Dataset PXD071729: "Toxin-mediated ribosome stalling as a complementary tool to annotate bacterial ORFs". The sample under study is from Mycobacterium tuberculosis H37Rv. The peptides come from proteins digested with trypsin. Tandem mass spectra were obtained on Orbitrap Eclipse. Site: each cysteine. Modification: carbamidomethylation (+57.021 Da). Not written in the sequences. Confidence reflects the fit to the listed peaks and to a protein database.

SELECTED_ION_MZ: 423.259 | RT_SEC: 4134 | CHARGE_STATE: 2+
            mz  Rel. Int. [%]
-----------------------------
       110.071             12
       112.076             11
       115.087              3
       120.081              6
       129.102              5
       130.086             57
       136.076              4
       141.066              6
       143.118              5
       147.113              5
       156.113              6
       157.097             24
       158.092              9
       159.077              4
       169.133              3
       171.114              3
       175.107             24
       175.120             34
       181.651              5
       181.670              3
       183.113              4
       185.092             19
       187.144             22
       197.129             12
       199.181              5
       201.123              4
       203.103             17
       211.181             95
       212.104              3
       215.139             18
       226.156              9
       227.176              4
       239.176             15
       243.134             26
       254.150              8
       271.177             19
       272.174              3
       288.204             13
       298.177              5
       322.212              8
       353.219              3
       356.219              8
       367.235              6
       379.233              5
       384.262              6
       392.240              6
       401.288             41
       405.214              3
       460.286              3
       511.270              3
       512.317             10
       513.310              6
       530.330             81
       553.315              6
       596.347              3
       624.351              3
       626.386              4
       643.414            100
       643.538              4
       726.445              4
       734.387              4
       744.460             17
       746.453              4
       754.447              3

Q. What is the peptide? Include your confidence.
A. TTLEILR (99%)

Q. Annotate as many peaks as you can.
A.
158.092 y1-NH3
175.107 a2
175.120 y1
185.092 b2-H2O
187.144 int TL-CO
197.129 int TL-H2O
199.181 int IL-CO
203.103 b2
215.139 int TL
227.176 int IL
243.134 int LE
271.177 y2-NH3
288.204 y2
298.177 b3-H2O
322.212 y5^2
356.219 int LEI
384.262 y3-NH3
401.288 y3
512.317 y4-H2O
530.330 y4
626.386 y5-NH3
643.414 y5
726.445 y6-H2O
744.460 y6

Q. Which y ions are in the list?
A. y1, y2, y3, y4, y5 and y6.